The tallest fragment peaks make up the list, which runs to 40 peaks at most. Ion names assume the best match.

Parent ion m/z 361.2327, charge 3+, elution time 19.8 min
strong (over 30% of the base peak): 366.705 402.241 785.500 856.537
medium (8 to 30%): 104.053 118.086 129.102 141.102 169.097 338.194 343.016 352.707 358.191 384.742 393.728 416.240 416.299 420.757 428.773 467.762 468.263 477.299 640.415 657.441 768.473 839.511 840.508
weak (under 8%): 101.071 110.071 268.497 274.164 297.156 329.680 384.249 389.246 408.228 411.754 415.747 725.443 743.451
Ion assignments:
y3 416.30
y5 657.44
y6 785.50
y7 856.54
y7 2+ 428.77
y8 2+ 477.30
b7 2+ 411.75
y5-NH3 640.42
y6-NH3 768.47
y6-NH3 2+ 384.74
y7-NH3 839.51
b4-NH3 408.23
internal PAQ 297.16
imm(Q) 101.07
Plausible peptides:
  KPAQQLRKL (prob. 0.99)
Mods: none | Elemental formula: C48H88N16O12 | Error: -0.5 ppm | Intensity explained: 32% | Bond coverage: 6 of 8 | Species: Homo sapiens | Measured neutral mass: 1080.676 Da

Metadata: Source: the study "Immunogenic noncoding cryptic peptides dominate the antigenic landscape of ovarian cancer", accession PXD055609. Species sampled: Homo sapiens. Sample details: clinical group: metastatic ovarian cancer; extract: HLA class I immunopeptidome. These peptides were analyzed without prior protease digestion. Spectra were acquired by HCD fragmentation; the instrument was Orbitrap Eclipse.